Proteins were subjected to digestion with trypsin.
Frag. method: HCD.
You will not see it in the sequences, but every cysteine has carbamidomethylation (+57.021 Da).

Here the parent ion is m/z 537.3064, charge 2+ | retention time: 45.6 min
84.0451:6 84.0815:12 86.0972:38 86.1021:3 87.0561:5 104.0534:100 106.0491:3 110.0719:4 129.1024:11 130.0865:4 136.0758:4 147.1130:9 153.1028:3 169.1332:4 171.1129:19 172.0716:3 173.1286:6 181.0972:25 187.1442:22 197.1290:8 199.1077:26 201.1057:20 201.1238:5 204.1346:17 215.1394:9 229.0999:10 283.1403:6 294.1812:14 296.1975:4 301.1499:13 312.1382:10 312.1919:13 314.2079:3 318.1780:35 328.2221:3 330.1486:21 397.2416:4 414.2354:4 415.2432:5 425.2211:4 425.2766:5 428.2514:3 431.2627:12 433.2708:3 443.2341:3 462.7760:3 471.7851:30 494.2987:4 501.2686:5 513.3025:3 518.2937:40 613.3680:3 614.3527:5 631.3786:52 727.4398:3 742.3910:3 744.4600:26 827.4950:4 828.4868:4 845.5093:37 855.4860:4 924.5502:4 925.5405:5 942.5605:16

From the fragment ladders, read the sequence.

In neutral form, the 2+ precursor at m/z 537.3064 has a mass of 1072.598 Da.

y ladder, read from the C-terminal end, beginning with water plus a proton (19.018):
y1 147.1130: +128.0952 = K
y2 204.1346: +57.0216 = G
y3 318.1780: +114.0434 = N
y4 431.2627: +113.0847 = L/I
y5 518.2937: +87.0310 = S
y6 631.3786: +113.0849 = L/I
y7 744.4600: +113.0814 = L/I
y8 845.5093: +101.0493 = T
y9 942.5605: +97.0512 = P
From the final y ion to the full peptide (MH+): 131.05 = M

For the b series, read from the N-terminus and start from a proton (1.007):
b2 229.0999: +228.0926 = perhaps D + L/I, or E + V, or M + P, or N + N (order unknown)
b3 330.1486: +101.0487 = T
b4 443.2341: +113.0855 = L/I

The matched peptide is MPTILSINGK, calculated mass 1072.595 Da. The ladders do not distinguish L from I.

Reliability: 0.99
Interpreted peaks: 84.08 -> Imm-K-NH3, 86.10 -> Imm-L/I, 87.06 -> Imm-N, 104.05 -> Imm-M, 129.10 -> y1-H2O, 130.09 -> y1-NH3, 147.11 -> y1, 171.11 -> int(PT-CO), 172.07 -> int(NG), 173.13 -> int(LS-CO), 181.10 -> int(PT-H2O), 187.14 -> int(TI-CO), 197.13 -> int(TI-H2O), 199.11 -> int(PT), 201.11 -> a2, 201.12 -> int(LS), 204.13 -> y2, 215.14 -> int(TI), 229.10 -> b2, 294.18 -> int(PTI-H2O), 296.20 -> int(ILS-H2O), 301.15 -> y3-NH3, 312.14 -> b3-H2O, 312.19 -> int(PTI), 314.21 -> int(ILS), 318.18 -> y3, 328.22 -> int(TIL), 330.15 -> b3, 414.24 -> y4-NH3, 425.22 -> b4-H2O, 425.28 -> int(PTIL), 428.25 -> int(LSIN), 431.26 -> y4, 443.23 -> b4, 462.78 -> y9-H2O++, 471.79 -> y9++, 501.27 -> y5-NH3, 518.29 -> y5, 613.37 -> y6-H2O, 614.35 -> y6-NH3, 631.38 -> y6, 727.44 -> y7-NH3, 744.46 -> y7, 827.50 -> y8-H2O, 828.49 -> y8-NH3, 845.51 -> y8, 924.55 -> y9-H2O, 925.54 -> y9-NH3, 942.56 -> y9